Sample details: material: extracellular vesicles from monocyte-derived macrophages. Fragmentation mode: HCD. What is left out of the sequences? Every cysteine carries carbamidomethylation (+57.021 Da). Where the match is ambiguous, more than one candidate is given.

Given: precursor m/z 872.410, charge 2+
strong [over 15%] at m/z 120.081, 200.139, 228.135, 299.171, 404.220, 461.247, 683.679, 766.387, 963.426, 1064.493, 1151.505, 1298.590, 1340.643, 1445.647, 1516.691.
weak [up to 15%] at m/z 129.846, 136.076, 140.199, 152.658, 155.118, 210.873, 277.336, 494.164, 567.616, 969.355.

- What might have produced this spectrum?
  - NIAFFSTNCVEGTARG (prob. 0.99)

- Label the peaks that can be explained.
  m/z 404.22: y4
m/z 461.25: y5
m/z 963.43: y9
m/z 1064.49: y10
m/z 1151.51: y11
m/z 1298.59: y12
m/z 1445.65: y13
m/z 1516.69: y14
m/z 228.14: b2
m/z 299.17: b3
m/z 200.14: a2
m/z 120.08: imm(F)

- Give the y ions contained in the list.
  y4, y5, y9, y10, y11, y12, y13 and y14.

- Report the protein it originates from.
  Sodium/potassium-transporting ATPase subunit alpha-1 (ATP1A1, P05023), residues 241 to 256.

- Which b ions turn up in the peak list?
  b2 and b3.

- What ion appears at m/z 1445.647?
  For m/z 1445.647, the assignment is y13: the last 13 residues (FFSTNCVEGTARG), charge 1+.